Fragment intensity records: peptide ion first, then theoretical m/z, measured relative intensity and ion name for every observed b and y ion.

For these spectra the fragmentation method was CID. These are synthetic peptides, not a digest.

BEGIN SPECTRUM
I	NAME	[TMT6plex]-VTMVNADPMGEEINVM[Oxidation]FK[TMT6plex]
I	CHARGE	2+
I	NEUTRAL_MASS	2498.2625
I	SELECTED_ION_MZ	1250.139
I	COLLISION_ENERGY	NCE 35
430.286; 3 b2+ / 523.344; 3 y2+
561.327; 8 b3+ / 660.395; 12 b4+
670.380; 2 y3+ / 774.438; 10 b5+
845.475; 8 b6+ / 883.491; 2 y5+
960.502; 100 b7+ / 996.575; 2 y6+
1125.618; 2 y7+ / 1188.595; 2 b9+
1311.682; 2 y9+ / 1503.702; 2 b12+
1539.775; 50 y11+ / 1616.786; 2 b13+
1654.802; 5 y12+ / 1725.839; 2 y13+
1829.897; 3 b15+ / 1839.882; 5 y14+
END SPECTRUM

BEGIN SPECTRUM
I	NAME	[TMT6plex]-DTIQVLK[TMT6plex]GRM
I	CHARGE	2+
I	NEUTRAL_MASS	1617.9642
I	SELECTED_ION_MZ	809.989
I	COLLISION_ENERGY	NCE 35
345.197; 33 b1+ / 363.181; 5 y3+
446.245; 10 b2+ / 530.829; 10 y7++
559.329; 10 b3+ / 587.371; 5 y8++
628.903; 19 b7++ / 637.894; 100 y9++
657.413; 10 b8++ / 687.387; 24 b4+
720.439; 10 y4+ / 735.464; 48 b9++
786.456; 19 b5+ / 833.523; 14 y5+
899.540; 10 b6+ / 932.591; 14 y6+
1060.650; 19 y7+ / 1173.734; 10 y8+
1256.798; 10 b7+ / 1274.782; 19 y9+
END SPECTRUM

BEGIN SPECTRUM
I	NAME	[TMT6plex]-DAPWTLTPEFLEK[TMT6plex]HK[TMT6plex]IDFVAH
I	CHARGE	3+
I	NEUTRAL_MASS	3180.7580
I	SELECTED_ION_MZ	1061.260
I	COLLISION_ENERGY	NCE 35
345.197; 41 b1+ / 416.234; 32 b2+
473.251; 23 y4+ / 513.287; 5 b3+
588.278; 9 y5+ / 699.366; 18 b4+
701.362; 18 y6+ / 776.972; 23 y9++
800.414; 23 b5+ / 841.493; 18 y10++
898.035; 23 y11++ / 913.498; 27 b6+
971.569; 77 y12++ / 994.051; 45 b13++
1014.546; 41 b7+ / 1036.091; 9 y13++
1084.617; 41 y14++ / 1135.141; 23 y15++
1191.683; 18 y16++ / 1195.678; 23 y8+
1240.641; 32 b9+ / 1242.207; 36 y17++
1297.751; 18 b16++ / 1355.265; 91 b17++
1383.773; 100 y19++ / 1419.291; 36 y20++
1428.799; 5 b18++ / 1478.333; 23 b19++
1513.852; 86 b20++ / 1629.836; 9 b12+
1681.979; 5 y10+
END SPECTRUM

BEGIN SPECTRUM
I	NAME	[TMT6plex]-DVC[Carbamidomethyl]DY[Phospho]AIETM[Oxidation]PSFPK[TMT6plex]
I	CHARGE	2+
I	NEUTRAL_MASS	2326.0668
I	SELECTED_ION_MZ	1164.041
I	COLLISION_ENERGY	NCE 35
345.197; 5 b1+ / 376.276; 7 y1+
444.266; 7 b2+ / 473.328; 67 y2+
604.296; 5 b3+ / 620.397; 13 y3+
707.429; 5 y4+ / 719.323; 42 b4+
804.482; 100 y5+ / 862.396; 1 y12++
951.517; 13 y6+ / 962.353; 10 b5+
1033.390; 23 b6+ / 1052.565; 21 y7+
1146.474; 50 b7+ / 1181.607; 15 y8+
1275.517; 37 b8+ / 1294.691; 8 y9+
1365.729; 5 y10+ / 1376.564; 9 b9+
1523.600; 26 b10+ / 1608.758; 17 y11+
1707.684; 1 b12+ / 1723.785; 4 y12+
1854.753; 7 b13+ / 1883.816; 2 y13+
1982.884; 3 y14+
END SPECTRUM

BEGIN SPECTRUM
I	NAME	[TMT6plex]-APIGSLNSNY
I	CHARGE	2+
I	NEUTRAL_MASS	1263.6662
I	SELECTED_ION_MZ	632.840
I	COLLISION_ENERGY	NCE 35
296.124; 17 y2+ / 301.207; 65 b1+
383.156; 11 y3+ / 497.199; 27 y4+
511.344; 100 b3+ / 568.366; 15 b4+
610.283; 39 y5+ / 655.398; 30 b5+
697.315; 6 y6+ / 754.337; 46 y7+
768.482; 60 b6+ / 882.525; 48 b7+
964.473; 57 y9+ / 969.557; 44 b8+
1083.600; 13 b9+
END SPECTRUM

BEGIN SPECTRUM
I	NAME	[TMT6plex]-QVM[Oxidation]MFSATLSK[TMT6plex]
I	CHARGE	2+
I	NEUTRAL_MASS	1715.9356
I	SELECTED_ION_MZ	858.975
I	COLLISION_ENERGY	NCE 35
358.229; 37 b1+ / 376.276; 100 y1+
418.258; 1 y6++ / 457.297; 57 b2+
463.308; 34 y2+ / 557.312; 23 y8++
576.392; 18 y3+ / 630.830; 23 y9++
677.440; 40 y4+ / 735.373; 29 b4+
748.477; 29 y5+ / 835.509; 73 y6+
882.442; 28 b5+ / 969.474; 7 b6+
982.577; 28 y7+ / 1040.511; 13 b7+
1113.618; 7 y8+ / 1141.558; 12 b8+
1254.642; 18 b9+ / 1260.653; 53 y9+
1341.674; 43 b10+ / 1359.721; 36 y10+
END SPECTRUM

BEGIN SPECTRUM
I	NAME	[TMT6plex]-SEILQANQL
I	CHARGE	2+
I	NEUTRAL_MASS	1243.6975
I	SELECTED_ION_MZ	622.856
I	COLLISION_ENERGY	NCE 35
260.160; 5 y2+ / 374.203; 29 y3+
445.241; 38 y4+ / 446.245; 10 b2+
559.329; 48 b3+ / 573.299; 100 y5+
672.413; 62 b4+ / 686.383; 24 y6+
799.467; 10 y7+ / 800.472; 81 b5+
871.509; 71 b6+ / 985.552; 43 b7+
END SPECTRUM

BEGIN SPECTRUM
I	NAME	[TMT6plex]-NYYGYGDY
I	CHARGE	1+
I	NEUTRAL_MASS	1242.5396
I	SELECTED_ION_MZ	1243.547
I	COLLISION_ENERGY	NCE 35
507.276; 15 b2+ / 670.340; 21 b3+
727.361; 19 b4+ / 890.425; 28 b5+
947.446; 13 b6+ / 1062.473; 100 b7+
END SPECTRUM

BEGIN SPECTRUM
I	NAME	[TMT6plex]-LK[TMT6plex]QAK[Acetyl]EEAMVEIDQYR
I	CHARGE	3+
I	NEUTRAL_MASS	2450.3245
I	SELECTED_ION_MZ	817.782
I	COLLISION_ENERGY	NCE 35
338.182; 2 y2+ / 343.254; 4 b1+
350.760; 4 b2++ / 414.789; 12 b3++
450.308; 12 b4++ / 466.241; 42 y3+
535.360; 25 b5++ / 581.268; 10 y4+
599.882; 39 b6++ / 664.403; 77 b7++
691.816; 5 y11++ / 694.352; 24 y5+
699.922; 100 b8++ / 700.512; 79 b2+
765.442; 56 b9++ / 776.869; 1 y12++
823.394; 24 y6+ / 828.571; 5 b3+
879.497; 64 b11++ / 899.608; 6 b4+
922.463; 39 y7+ / 936.039; 11 b12++
993.553; 64 b13++ / 1053.503; 29 y8+
1055.046; 26 y15++ / 1057.582; 10 b14++
1069.713; 5 b5+ / 1124.541; 27 y9+
1139.114; 11 b15++ / 1198.756; 4 b6+
1253.583; 16 y10+ / 1327.799; 2 b7+
1382.626; 11 y11+ / 1398.836; 3 b8+
1529.876; 2 b9+ / 1552.731; 3 y12+
1623.768; 2 y13+
END SPECTRUM

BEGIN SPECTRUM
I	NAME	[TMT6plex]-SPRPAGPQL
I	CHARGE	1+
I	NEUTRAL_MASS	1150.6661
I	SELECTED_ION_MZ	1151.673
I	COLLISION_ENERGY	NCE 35
357.213; 2 y3+ / 414.235; 6 y4+
570.356; 63 b3+ / 582.325; 52 y6+
667.409; 2 b4+ / 738.426; 24 y7+
795.467; 22 b6+ / 835.478; 100 y8+
892.520; 13 b7+ / 1020.579; 72 b8+
END SPECTRUM